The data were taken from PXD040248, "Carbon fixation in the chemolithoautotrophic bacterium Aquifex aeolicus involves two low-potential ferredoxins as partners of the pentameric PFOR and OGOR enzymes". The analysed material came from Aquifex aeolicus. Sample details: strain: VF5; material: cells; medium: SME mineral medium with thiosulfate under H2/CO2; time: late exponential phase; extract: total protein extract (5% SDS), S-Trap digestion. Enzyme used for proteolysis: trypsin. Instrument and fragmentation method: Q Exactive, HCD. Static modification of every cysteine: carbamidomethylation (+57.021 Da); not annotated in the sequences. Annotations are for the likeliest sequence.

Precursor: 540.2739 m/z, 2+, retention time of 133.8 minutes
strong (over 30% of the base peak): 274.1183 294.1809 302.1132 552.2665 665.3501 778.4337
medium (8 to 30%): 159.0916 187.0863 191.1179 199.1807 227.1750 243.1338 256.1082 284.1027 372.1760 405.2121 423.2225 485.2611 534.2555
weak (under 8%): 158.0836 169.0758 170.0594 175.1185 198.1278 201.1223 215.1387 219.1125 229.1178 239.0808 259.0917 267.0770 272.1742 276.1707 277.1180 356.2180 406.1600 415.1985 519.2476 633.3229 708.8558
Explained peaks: y2 +FK 294.1809 | y3 +E 423.2225 | y4 +E 552.2665 | y5 +I 665.3501 | y6 +L 778.4337 | b2 +DW 302.1132 | b3 +L 415.1985 | y2-18 276.1707 | y3-18 405.2121 | y4-18 534.2555 | b2-18 284.1027 | a2 274.1183 | int. LI-28 199.1807 | int. IE-28 215.1387 | int. LI 227.1750 | int. IE 243.1338 | int. EE 259.0917 | int. EF 277.1180 | int. LIE 356.2180 | int. IEE 372.1760 | int. EEF 406.1600 | int. LIEE 485.2611 | int. IEEF 519.2476 | W immonium 159.0916
Likeliest peptide: DWLIEEFK
P(correct): 99%
Elemental formula: C52H74N10O15
Calculated monoisotopic mass: 1078.5335 Da
Cleavages seen: 5 of 7
Taxon: Aquifex aeolicus
Neutral mass: 1078.533 Da